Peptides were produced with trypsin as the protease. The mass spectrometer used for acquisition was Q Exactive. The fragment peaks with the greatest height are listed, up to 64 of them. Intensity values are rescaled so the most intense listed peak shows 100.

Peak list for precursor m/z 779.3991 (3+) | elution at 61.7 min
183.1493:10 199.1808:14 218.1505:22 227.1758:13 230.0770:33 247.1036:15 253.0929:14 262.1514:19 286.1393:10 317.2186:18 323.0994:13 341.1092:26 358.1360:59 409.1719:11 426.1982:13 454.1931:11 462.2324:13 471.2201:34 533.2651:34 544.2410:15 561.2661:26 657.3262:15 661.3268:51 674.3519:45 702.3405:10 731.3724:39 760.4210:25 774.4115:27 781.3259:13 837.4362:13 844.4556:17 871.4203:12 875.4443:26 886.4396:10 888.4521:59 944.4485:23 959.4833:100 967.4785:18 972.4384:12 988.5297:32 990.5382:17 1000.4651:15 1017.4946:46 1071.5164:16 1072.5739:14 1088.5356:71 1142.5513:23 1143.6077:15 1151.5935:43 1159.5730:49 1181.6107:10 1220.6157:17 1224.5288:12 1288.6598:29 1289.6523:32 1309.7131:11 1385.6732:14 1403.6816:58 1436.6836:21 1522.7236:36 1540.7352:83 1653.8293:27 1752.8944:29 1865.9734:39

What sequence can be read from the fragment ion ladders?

Precursor: m/z 779.3991; charge: 3+; neutral mass: 2335.175 Da.

For the y series, read from the C-terminus and start from water plus a proton (19.018):
y2 218.1505: +199.1327 = tentatively A + K, order unknown
y3 317.2186: +99.0681 = V
y(n) 760.4210: +443.2024 = a stretch that the mass alone does not identify
y(n) 875.4443: +115.0233 = D
y(n) 988.5297: +113.0854 = L/I
y(n) 1151.5935: +163.0638 = Y
y(n) 1288.6598: +137.0663 = H
y(n) 1403.6816: +115.0218 = D
y(n) 1540.7352: +137.0536 = H
y(n) 1653.8293: +113.0941 = L/I
y(n) 1752.8944: +99.0651 = V
y(n) 1865.9734: +113.0790 = L/I
Gap from the last y ion to MH+: 470.21 = a stretch that the mass alone does not identify

b series, reading in from the N-terminus, initial value a proton (1.007):
b2 230.0770: +229.0697 = tentatively D + N, order unknown
b3 358.1360: +128.0590 = Q
b4 471.2201: +113.0841 = L/I

That gives (229.0697 Da)QLLVLHDHYLD(443.2024 Da)V(199.1327 Da); these steps do not settle the rest. Each L may be isoleucine.

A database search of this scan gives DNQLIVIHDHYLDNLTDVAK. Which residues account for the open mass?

Gap 229.0697 -> DN (229.070)
Gap 443.2024 -> NLTD (443.202)
Gap 199.1327 -> AK (199.132)
Its calculated mass is 2335.181 Da, and the precursor gives 2335.175.

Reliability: near certain, 99%
Peak assignments: 199.1808 = internal-LI-CO, 218.1505 = y2, 227.1758 = internal-LI, 230.0770 = b2, 253.0929 = internal-HD, 286.1393 = internal-DVA, 317.2186 = y3, 341.1092 = b3-NH3, 358.1360 = b3, 454.1931 = b4-NH3, 471.2201 = b4, 702.3405 = y12++, 731.3724 = b12++, 760.4210 = y7, 875.4443 = y8, 988.5297 = y9, 1151.5935 = y10, 1288.6598 = y11, 1289.6523 = y11 isotope, 1385.6732 = y12-H2O, 1403.6816 = y12, 1522.7236 = y13-H2O, 1540.7352 = y13, 1653.8293 = y14, 1752.8944 = y15, 1865.9734 = y16